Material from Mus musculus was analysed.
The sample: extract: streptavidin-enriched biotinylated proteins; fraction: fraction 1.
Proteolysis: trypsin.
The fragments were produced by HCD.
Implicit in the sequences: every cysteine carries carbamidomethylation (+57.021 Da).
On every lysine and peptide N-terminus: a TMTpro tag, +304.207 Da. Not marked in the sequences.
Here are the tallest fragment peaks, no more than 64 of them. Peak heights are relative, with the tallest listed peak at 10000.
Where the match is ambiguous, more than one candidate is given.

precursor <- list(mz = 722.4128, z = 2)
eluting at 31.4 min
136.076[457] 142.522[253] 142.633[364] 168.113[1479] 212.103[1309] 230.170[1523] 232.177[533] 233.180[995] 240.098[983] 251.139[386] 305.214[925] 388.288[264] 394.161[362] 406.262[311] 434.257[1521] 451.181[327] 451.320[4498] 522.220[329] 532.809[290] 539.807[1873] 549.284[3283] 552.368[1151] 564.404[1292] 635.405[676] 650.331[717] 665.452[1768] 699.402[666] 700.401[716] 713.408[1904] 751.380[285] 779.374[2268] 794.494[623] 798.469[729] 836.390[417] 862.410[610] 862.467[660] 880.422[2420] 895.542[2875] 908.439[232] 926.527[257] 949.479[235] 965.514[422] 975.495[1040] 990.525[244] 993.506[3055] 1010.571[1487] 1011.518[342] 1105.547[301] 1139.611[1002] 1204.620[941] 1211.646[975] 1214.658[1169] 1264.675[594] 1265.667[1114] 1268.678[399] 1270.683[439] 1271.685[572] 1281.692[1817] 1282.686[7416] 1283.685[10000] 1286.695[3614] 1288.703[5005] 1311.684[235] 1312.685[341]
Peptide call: EDTETIK
Match probability: 99%
PTMs: only the fixed ones | Precursor mass error: -0.2 ppm | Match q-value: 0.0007 | From protein: Glutamine--fructose-6-phosphate aminotransferase [isomerizing] 1 (Gfpt1, P47856) | Protein's organism: Mus musculus | Measured neutral mass: 1442.811 Da | Residues whose order the peaks leave open: none
Matched peaks:
intact tag: 305.214
a(1): 406.262
b(1): 434.257
y(1): 451.320
b(2): 549.284
y(2): 564.404
b(3): 650.331
y(3): 665.452
prec-H2O 2+: 713.408
a(4): 751.380
b(4): 779.374
y(4): 794.494
b(5)-H2O: 862.410
b(5): 880.422
y(5): 895.542
a(6): 965.514
b(6)-H2O: 975.495
b(6): 993.506
y(6): 1010.571